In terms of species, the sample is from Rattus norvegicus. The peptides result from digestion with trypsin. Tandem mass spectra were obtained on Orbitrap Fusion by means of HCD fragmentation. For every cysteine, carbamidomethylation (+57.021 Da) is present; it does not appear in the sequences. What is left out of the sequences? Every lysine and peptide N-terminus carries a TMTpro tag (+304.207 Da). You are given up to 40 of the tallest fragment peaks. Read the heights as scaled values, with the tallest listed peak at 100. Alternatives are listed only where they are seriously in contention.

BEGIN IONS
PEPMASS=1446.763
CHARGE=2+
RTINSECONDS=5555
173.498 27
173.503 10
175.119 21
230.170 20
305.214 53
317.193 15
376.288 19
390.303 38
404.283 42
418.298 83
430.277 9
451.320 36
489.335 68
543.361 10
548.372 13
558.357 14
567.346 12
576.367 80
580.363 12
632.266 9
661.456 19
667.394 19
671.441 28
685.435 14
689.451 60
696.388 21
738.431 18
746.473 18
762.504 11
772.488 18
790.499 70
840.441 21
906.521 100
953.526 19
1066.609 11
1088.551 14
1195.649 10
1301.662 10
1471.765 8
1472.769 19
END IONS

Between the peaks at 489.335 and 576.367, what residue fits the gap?
The peaks are 87.032 apart, matching serine (S) with residue mass 87.032.

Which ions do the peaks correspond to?
175.119 y1 +R, 317.193 y3 +AA, 430.277 y4 +I, 543.361 y5 +L, 685.435 y7 +AA, 1088.551 y10 +CNE, 1301.662 y12 +NV, 1471.765 y14 +VA, 418.298 b1 +L, 489.335 b2 +A, 576.367 b3 +S, 689.451 b4 +L, 790.499 b5 +T, 558.357 b3-H2O, 671.441 b4-H2O, 772.488 b5-H2O, 390.303 a1, 548.372 a3, 661.456 a4, 762.504 a5, 305.214 cleaved tag

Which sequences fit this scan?
LASLTPGFSGADVANVCNEAALIAAR
Chance of being right: 99%
Could also be: n/a

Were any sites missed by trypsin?
Zero.